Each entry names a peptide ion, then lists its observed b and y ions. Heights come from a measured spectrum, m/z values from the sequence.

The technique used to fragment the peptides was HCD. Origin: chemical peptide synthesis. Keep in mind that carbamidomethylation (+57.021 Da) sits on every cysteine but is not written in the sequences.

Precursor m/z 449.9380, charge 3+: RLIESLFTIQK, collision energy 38
147.113, 35 [y(1)]
270.192, 25 [b(2)]
275.171, 38 [y(2)]
383.277, 50 [b(3)]
388.255, 25 [y(3)]
489.303, 42 [y(4)]
512.319, 79 [b(4)]
599.351, 100 [b(5)]
601.351, 3 [b(10)^2]
636.372, 37 [y(5)]
712.435, 33 [b(6)]
749.456, 2 [y(6)]
836.488, 3 [y(7)]
859.504, 3 [b(7)]

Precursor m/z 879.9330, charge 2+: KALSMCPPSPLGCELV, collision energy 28
118.086, 6 [y(1)]
231.170, 18 [y(2)]
313.223, 11 [b(3)]
531.296, 17 [b(5)]
535.262, 3 [b(10)^2]
591.804, 5 [b(11)^2]
620.315, 6 [b(12)^2]
690.349, 5 [y(6)]
691.327, 100 [b(6)]
700.330, 10 [b(13)^2]
764.852, 38 [b(14)^2]
787.402, 33 [y(7)]
821.393, 27 [b(15)^2]
874.434, 8 [y(8)]
885.432, 6 [b(8)]
971.487, 10 [y(9)]
972.464, 57 [b(9)]
1068.539, 71 [y(10)]
1182.601, 29 [b(11)]
1228.570, 7 [y(11)]
1239.622, 10 [b(12)]
1399.653, 7 [b(13)]
1528.696, 6 [b(14)]

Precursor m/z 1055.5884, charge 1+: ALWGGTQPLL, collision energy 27
185.128, 3 [b(2)]
245.186, 16 [y(2)]
342.239, 92 [y(3)]
371.208, 18 [b(3)]
428.229, 23 [b(4)]
470.297, 29 [y(4)]
485.251, 15 [b(5)]
586.298, 34 [b(6)]
628.366, 3 [y(6)]
685.388, 21 [y(7)]
714.357, 100 [b(7)]
811.410, 12 [b(8)]
871.467, 30 [y(8)]
924.494, 24 [b(9)]

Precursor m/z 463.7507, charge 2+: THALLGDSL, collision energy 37
110.071, 7 [imm(H)]
132.102, 43 [y(1)]
219.134, 23 [y(2)]
239.114, 64 [b(2)]
310.151, 100 [b(3)]
423.235, 47 [b(4)]
536.319, 12 [b(5)]
593.341, 6 [b(6)]
708.367, 7 [b(7)]

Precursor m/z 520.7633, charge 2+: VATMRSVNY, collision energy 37
171.113, 36 [b(2)]
182.081, 30 [y(1)]
272.160, 6 [b(3)]
296.124, 9 [y(2)]
559.302, 7 [b(5)]
638.326, 12 [y(5)]
646.334, 15 [b(6)]
745.403, 12 [b(7)]
769.366, 21 [y(6)]
859.445, 20 [b(8)]
870.414, 100 [y(7)]
941.451, 69 [y(8)]

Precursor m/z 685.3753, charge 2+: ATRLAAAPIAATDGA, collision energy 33
147.076, 12 [y(2)]
173.092, 8 [b(2)]
262.103, 17 [y(3)]
328.198, 5 [b(7)^2]
363.151, 16 [y(4)]
376.724, 100 [b(8)^2]
433.266, 45 [b(9)^2]
434.188, 10 [y(5)]
442.277, 2 [b(4)]
468.785, 56 [b(10)^2]
504.303, 11 [b(11)^2]
505.225, 6 [y(6)]
513.314, 10 [b(5)]
554.827, 6 [b(12)^2]
584.352, 24 [b(6)]
640.852, 5 [b(14)^2]
655.389, 97 [b(7)]
715.362, 15 [y(8)]
752.441, 4 [b(8)]
786.399, 2 [y(9)]
865.525, 63 [b(9)]
936.562, 62 [b(10)]
1007.600, 46 [b(11)]
1108.647, 10 [b(12)]
1223.674, 3 [b(13)]

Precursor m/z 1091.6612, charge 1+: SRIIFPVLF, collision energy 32
166.086, 8 [y(1)]
244.140, 55 [b(2)]
279.170, 39 [y(2)]
357.224, 41 [b(3)]
470.309, 65 [b(4)]
475.292, 96 [y(4)]
617.377, 100 [b(5)]
622.360, 63 [y(5)]
813.498, 33 [b(7)]
926.582, 98 [b(8)]

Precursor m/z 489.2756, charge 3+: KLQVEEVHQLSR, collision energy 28
175.119, 9 [y(1)]
242.186, 12 [b(2)]
252.150, 1 [y(4)^2]
262.151, 13 [y(2)]
320.680, 71 [y(5)^2]
370.214, 56 [y(6)^2]
375.235, 36 [y(3)]
434.735, 10 [y(7)^2]
469.313, 7 [b(4)]
482.267, 30 [b(8)^2]
499.257, 25 [y(8)^2]
503.294, 100 [y(4)]
546.296, 22 [b(9)^2]
548.791, 57 [y(9)^2]
598.356, 7 [b(5)]
602.838, 4 [b(10)^2]
612.820, 61 [y(10)^2]
640.353, 52 [y(5)]
646.354, 3 [b(11)^2]
669.362, 85 [y(11)^2]
727.398, 31 [b(6)]
739.421, 11 [y(6)]
826.467, 27 [b(7)]
868.464, 13 [y(7)]
963.526, 5 [b(8)]
997.506, 23 [y(8)]
1096.575, 14 [y(9)]